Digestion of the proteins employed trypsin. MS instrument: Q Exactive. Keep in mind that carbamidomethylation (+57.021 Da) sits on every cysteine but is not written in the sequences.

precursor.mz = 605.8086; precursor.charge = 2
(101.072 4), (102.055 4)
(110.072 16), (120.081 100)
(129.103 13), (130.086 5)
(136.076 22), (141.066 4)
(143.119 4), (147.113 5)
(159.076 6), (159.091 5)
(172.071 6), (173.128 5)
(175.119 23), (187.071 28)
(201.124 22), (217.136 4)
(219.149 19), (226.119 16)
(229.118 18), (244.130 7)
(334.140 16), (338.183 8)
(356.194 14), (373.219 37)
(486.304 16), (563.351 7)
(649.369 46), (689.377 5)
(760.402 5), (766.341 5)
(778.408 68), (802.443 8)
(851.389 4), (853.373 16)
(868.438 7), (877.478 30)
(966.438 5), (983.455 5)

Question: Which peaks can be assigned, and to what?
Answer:
mz,ion
175.12,y1
373.22,y3
486.30,y4
649.37,y5
778.41,y6
877.48,y7
187.07,b2
334.14,b3
356.19,y3-17
760.40,y6-18
159.08,a2
201.12,int. VE-28
229.12,int. VE
102.06,imm(E)
120.08,imm(F)
136.08,imm(Y)

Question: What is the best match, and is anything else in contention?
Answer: GEFVEYIPTR [almost certain]

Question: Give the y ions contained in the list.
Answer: y1, y3, y4, y5, y6 and y7.

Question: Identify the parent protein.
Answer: Delta(24)-sterol reductase (SHCRBa_119_B13_F_300, A0A059Q183, Saccharum hybrid), residues 324 to 333.

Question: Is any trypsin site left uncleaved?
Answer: No missed cleavages.